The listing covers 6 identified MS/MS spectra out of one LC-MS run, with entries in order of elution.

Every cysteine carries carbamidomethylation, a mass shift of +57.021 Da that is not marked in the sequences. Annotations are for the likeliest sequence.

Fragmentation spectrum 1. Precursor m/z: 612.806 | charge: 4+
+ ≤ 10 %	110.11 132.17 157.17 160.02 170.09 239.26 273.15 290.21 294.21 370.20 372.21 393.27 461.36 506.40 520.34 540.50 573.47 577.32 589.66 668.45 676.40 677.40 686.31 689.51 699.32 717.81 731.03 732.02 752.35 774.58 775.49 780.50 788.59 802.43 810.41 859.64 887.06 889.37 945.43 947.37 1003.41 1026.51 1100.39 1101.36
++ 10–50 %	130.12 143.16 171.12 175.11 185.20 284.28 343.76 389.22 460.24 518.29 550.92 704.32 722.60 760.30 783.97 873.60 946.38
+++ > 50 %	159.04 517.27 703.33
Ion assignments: 175.11 (y1 +R); 290.21 (y2 +D); 389.22 (y3 +V); 460.24 (y4 +A); 517.27 (y5 +G); 703.33 (y6 +W); 889.37 (y7 +W); 946.38 (y8 +G); 1003.41 (y9 +G); 1100.39 (y10 +P); 550.92 (y10++); 887.06 (y16++); 722.60 (y19+++ +VHR); 760.30 (y20+++ +I); 783.97 (y21+++ +A); 171.12 (b2 +VA); 284.28 (b3 +I); 520.34 (b5 +VH); 676.40 (b6 +R); 945.43 (b9 +PGD); 780.50 (b15++); 873.60 (b16++ +W); 157.17 (y1-H2O); 273.15 (y2-NH3); 372.21 (y3-NH3); 686.31 (y6-NH3); 143.16 (a2); 110.11 (Imm-H); 159.04 (Imm-W); 461.36 (y4 isotope); 518.29 (y5 isotope); 677.40 (b6 isotope); 704.32 (y6 isotope); 947.37 (y8 isotope); 1101.36 (y10 isotope)
Call: VAIVHRPGDKDCPGGWWGAVDR - firm, 99%
Calculated monoisotopic mass: 2447.1917 Da
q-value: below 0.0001
Species: Salmonella phage

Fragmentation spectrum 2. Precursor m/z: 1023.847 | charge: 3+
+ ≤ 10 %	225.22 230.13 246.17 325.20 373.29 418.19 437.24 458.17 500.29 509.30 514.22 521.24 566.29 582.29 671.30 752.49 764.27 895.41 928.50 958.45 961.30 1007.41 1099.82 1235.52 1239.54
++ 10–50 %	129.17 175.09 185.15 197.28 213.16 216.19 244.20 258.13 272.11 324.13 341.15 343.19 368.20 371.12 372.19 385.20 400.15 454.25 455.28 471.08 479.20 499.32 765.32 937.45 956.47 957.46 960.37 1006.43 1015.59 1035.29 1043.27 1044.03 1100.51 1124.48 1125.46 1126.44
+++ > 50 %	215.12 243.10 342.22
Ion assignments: 175.09 (y1 +R); 272.11 (y2 +P); 400.15 (y3 +K); 499.32 (y4 +V); 956.47 (y8); 514.22 (y9++ +A); 1124.48 (y10 +P); 752.49 (y13++ +HQN); 1043.27 (y18++); 1099.82 (y19++ +L); 243.10 (b2 +EI); 342.22 (b3 +V); 324.13 (b3-H2O); 437.24 (b4-H2O); 566.29 (b5-H2O); 215.12 (a2); 957.46 (y8 isotope); 1125.46 (y10 isotope)
Call: EIVLEQCLPDQLQHQNPAPCAEVKPR - firm, 99%
Calculated monoisotopic mass: 3068.5172 Da
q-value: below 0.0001

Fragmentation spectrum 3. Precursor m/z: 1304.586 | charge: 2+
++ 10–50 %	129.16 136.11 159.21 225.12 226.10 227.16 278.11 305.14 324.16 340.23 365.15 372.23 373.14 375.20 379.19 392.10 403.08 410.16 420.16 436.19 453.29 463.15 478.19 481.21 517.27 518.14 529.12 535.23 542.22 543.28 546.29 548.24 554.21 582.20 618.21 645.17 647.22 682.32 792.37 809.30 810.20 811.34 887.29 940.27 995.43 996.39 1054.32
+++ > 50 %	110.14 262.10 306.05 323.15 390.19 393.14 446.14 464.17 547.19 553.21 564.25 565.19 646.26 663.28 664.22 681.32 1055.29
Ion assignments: 262.10 (y2 +DK); 390.19 (y3 +Q); 553.21 (y4 +Y); 809.30 (y6 +QQ); 995.43 (y7 +W); 323.15 (b3 +QGH); 410.16 (b4 +S); 481.21 (b5 +A); 582.20 (b6 +T); 129.16 (y1-H2O); 535.23 (y4-H2O); 305.14 (b3-H2O); 392.10 (b4-H2O); 393.14 (b4-NH3); 463.15 (b5-H2O); 464.17 (b5-NH3); 564.25 (b6-H2O); 565.19 (b6-NH3); 663.28 (b7-H2O); 940.27 (b9-NH3); 1054.32 (b10-H2O); 453.29 (a5); 681.32 (y5 or b7); 110.14 (Imm-H); 136.11 (Imm-Y); 159.21 (Imm-W); 554.21 (y4 isotope)
Call: QGHSATVFEDPELSDWQQYQDK - good, 90%
Calculated monoisotopic mass: 2607.1514 Da
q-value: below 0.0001

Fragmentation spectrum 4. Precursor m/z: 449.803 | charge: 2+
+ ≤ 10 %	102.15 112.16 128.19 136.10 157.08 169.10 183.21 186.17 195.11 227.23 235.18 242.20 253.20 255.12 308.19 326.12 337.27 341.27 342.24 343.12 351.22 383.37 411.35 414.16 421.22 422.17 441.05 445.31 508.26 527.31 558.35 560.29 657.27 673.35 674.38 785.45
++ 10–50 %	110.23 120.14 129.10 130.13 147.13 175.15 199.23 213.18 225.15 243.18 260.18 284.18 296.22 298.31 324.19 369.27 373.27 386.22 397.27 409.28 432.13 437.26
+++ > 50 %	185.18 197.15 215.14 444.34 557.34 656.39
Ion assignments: 147.13 (y1 +K); 260.18 (y2 +I); 373.27 (y3 +L); 444.34 (y4 +A); 557.34 (y5 +I); 656.39 (y6 +V); 342.24 (b3 +ELV); 129.10 (y1-H2O); 242.20 (y2-H2O); 225.15 (b2-H2O); 324.19 (b3-H2O); 437.26 (b4-H2O); 508.26 (b5-H2O); 102.15 (a1); 215.14 (a2); 243.18 (b2 or y2-NH3); 445.31 (y4 isotope); 558.35 (y5 isotope); 657.27 (y6 isotope)
Call: ELVIALIK - firm, 99%
Calculated monoisotopic mass: 897.5899 Da
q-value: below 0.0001

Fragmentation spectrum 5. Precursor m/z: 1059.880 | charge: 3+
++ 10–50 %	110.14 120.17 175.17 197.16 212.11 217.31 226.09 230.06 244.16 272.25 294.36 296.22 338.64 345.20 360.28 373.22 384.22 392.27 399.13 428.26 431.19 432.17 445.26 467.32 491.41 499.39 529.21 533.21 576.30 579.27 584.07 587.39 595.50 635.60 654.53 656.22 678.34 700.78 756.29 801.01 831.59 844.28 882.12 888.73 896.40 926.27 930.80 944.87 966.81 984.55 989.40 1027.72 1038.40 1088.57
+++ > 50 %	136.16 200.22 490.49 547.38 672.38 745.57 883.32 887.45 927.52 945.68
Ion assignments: 175.17 (y1 +R); 587.39 (y5); 745.57 (y7 +GT); 490.49 (b4); 888.73 (b17++); 491.41 (b4 isotope)
Call: MTEKVKQSAAVTGSDEIDIGCLVGTVIEAR - good, 90%
Calculated monoisotopic mass: 3176.6057 Da
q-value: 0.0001

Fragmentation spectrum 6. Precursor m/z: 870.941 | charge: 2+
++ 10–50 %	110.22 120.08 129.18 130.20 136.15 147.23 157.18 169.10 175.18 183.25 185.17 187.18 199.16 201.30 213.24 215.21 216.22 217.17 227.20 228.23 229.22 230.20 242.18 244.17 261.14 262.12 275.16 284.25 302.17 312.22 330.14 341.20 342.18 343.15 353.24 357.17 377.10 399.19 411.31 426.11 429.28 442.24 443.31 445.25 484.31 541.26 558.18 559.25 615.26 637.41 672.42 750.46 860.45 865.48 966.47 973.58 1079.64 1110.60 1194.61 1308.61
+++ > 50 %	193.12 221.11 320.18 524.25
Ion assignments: 147.23 (y1 +K); 262.12 (y2 +D); 377.10 (y3 +D); 524.25 (y4 +F); 637.41 (y5 +L); 750.46 (y6 +L); 865.48 (y7 +D); 966.47 (y8 +T); 1079.64 (y9 +I); 1194.61 (y10 +D); 1308.61 (y11 +N); 221.11 (b2 +GY); 320.18 (b3 +V); 129.18 (y1-H2O); 244.17 (y2-H2O); 302.17 (b3-H2O); 193.12 (a2); 120.08 (Imm-F); 136.15 (Imm-Y)
Call: GYVLNDITDLLFDDK - firm, 99%
Calculated monoisotopic mass: 1739.8618 Da
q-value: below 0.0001
Species: Salmonella phage

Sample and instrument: Sample source (organism): Salmonella phage SPN3US. Recorded for this sample: material: cells; medium: M9CA medium with glucose. Proteolysis was carried out with trypsin. MS/MS acquired on Orbitrap Fusion Lumos. Fragment m/z values are accurate only to about 0.5.